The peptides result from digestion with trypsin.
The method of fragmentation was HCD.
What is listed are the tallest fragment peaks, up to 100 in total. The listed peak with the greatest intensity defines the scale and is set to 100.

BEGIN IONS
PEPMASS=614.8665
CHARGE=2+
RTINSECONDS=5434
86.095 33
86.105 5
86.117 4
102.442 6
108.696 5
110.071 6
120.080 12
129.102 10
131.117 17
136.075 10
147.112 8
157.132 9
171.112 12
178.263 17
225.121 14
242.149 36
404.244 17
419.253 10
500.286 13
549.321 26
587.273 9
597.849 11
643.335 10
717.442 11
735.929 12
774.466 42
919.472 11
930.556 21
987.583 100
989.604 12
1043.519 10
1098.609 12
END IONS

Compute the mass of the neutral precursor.
The neutral mass is 1227.718 Da, from (m/z − 1.00728) × 2.

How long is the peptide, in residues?
Number of residues: 13.

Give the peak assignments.
mz,ion
147.112,y1 +K
404.244,y4 +SGI
717.442,y7 +SLI
774.466,y8 +G
930.556,y10 +GV
987.583,y11 +G
242.149,b2 +LQ
129.102,y1-H2O
1098.609,y12-NH3
549.321,y12-H2O^2
225.121,b2-NH3
171.112,internal GI
86.095,imm. L/I

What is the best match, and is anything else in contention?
{"LQGGVGSLISGIK": 0.99}

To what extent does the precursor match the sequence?
The theoretical m/z is 614.8666, which gives an error of -0.2 ppm.

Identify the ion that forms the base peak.
The signal at m/z 987.583 corresponds to y11, namely the last 11 residues (GGVGSLISGIK), charge 1+.